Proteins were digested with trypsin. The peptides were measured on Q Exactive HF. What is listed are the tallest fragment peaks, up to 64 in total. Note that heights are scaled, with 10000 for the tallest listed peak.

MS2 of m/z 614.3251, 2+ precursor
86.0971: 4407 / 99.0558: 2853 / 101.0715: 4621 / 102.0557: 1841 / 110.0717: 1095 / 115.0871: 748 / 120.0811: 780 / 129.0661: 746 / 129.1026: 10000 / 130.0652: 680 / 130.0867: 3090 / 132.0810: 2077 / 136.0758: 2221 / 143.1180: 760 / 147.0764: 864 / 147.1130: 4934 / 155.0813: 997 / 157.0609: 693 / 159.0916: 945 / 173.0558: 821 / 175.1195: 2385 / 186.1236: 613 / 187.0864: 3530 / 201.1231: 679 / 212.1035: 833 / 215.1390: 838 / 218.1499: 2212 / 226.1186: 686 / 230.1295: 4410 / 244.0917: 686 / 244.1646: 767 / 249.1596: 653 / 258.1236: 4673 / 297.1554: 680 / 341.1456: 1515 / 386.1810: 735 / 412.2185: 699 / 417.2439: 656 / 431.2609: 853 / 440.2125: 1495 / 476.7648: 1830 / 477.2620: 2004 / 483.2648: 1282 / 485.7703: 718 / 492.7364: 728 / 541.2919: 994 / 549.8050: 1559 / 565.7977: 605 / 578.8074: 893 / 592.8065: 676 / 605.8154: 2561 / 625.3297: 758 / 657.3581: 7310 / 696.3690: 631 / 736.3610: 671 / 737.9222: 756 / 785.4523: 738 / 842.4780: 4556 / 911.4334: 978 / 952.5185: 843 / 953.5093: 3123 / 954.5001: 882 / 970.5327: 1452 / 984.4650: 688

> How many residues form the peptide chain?
The peptide has 11 residues.

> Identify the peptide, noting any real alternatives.
AWQGKPENVAK
Assignment confidence: 0.99

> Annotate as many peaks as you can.
- 101.0715: immonium Q
- 102.0557: immonium E
- 129.1026: y1-H2O
- 130.0867: y1-NH3
- 147.1130: y1
- 159.0916: immonium W
- 186.1236: int GK
- 201.1231: y2-NH3
- 218.1499: y2
- 230.1295: a2
- 244.0917: int EN
- 258.1236: b2
- 341.1456: int PEN
- 386.1810: b3
- 412.2185: int GKPE
- 431.2609: y4
- 440.2125: int PENV
- 476.7648: y9-H2O^2
- 477.2620: y9-H2O^2 iso1
- 485.7703: y9^2
- 578.8074: y10^2
- 605.8154: precursor-NH3^2
- 657.3581: y6
- 785.4523: y7
- 842.4780: y8
- 911.4334: b8
- 952.5185: y9-H2O
- 953.5093: y9-NH3
- 970.5327: y9

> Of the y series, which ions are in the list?
y1, y2, y4, y6, y7, y8, y9 and y10.